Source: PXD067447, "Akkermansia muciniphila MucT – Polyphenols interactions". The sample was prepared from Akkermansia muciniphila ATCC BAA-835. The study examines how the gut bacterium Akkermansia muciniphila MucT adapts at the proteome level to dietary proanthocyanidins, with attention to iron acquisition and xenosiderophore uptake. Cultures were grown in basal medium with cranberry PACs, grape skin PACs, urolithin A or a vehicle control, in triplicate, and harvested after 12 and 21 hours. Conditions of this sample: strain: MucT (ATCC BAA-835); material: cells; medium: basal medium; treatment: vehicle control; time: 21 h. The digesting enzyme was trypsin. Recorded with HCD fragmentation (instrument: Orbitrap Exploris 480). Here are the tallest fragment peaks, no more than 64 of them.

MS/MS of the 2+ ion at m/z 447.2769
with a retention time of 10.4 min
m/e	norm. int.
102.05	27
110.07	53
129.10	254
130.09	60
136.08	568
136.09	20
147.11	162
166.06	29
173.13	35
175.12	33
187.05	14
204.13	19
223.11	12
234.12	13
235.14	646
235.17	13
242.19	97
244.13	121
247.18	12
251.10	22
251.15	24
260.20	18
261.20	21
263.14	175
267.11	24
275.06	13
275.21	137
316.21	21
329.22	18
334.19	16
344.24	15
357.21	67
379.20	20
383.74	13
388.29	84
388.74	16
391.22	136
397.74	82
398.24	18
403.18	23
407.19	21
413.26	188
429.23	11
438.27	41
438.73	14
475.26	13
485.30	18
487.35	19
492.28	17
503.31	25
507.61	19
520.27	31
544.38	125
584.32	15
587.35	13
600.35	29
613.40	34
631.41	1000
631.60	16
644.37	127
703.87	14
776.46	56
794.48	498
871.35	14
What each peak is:
y1 +K: 147.11
y2 +K: 275.21
y3 +L: 388.29
y4 +V: 487.35
y5 +G: 544.38
y6 +S: 631.41
y6²⁺: 316.21
y7 +Y: 794.48
y7²⁺: 397.74
b2 +VY: 263.14
b4 +SG: 407.19
y1-H2O: 129.10
y1-NH3: 130.09
y7-H2O: 776.46
y7-H2O²⁺: 388.74
a2: 235.14
a4: 379.20
precursor-H2O²⁺: 438.27
int. YS-CO: 223.11
int. LK: 242.19
int. SGV: 244.13
int. YS: 251.10
int. SGVL: 357.21
imm. Y: 136.08
Sequence: VYSGVLKK
Chance of being right: 99%
Competing matches: none found
Modified residues: none | Mass error: +1.2 ppm | Share of listed intensity explained: 78% | Bond coverage: 7 of 7 | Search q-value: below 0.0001 | Precursor neutral mass: 892.539 Da